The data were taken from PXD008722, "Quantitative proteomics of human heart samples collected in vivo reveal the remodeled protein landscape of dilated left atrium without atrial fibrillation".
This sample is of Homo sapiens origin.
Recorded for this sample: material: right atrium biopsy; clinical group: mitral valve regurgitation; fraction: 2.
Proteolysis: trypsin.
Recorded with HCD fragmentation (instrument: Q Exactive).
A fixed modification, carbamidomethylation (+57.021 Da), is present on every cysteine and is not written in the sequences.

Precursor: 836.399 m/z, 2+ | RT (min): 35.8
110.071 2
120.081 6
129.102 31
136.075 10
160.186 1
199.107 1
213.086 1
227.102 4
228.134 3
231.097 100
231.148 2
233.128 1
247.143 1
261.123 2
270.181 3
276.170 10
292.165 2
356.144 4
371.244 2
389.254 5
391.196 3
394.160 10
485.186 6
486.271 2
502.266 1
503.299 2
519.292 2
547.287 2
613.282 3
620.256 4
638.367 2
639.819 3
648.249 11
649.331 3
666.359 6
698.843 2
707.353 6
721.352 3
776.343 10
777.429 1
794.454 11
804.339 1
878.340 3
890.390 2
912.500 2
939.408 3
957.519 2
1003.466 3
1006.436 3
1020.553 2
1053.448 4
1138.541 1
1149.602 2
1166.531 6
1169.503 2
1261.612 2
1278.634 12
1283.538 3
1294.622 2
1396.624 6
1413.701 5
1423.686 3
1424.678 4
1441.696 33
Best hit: FKLNYKPEEEYPD, probability 0.98
Explained intensity: 76%; Bond coverage: 9 of 12; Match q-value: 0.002; Protein's organism: Homo sapiens; Neutral mass: 1670.783 Da; Peptide ends: one end was not made by the enzyme
Annotation:
- immonium F, 120.081
- immonium Y, 136.075
- internal PE-CO, 199.107
- y2-H2O, 213.086
- internal PE, 227.102
- internal LN, 228.134
- y2, 231.097
- internal YP-CO, 233.128
- internal YP, 261.123
- b2, 276.170
- internal YK, 292.165
- internal PEE, 356.144
- b3-H2O, 371.244
- b3, 389.254
- internal LNY, 391.196
- y3, 394.160
- internal PEEE, 485.186
- b4-NH3, 486.271
- b8-NH3(2+), 502.266
- b4, 503.299
- internal KLNY, 519.292
- a5, 638.367
- b10(2+), 639.819
- internal PEEEY, 648.249
- b5-NH3, 649.331
- b5, 666.359
- b11(2+), 721.352
- b6-NH3, 777.429
- b6, 794.454
- y7, 878.340
- y8, 1006.436
- b8, 1020.553
- b9, 1149.602
- y9, 1169.503
- b10-NH3, 1261.612
- b10, 1278.634
- y10, 1283.538
- y11, 1396.624
- a11, 1413.701
- b11-H2O, 1423.686
- b11-NH3, 1424.678
- b11, 1441.696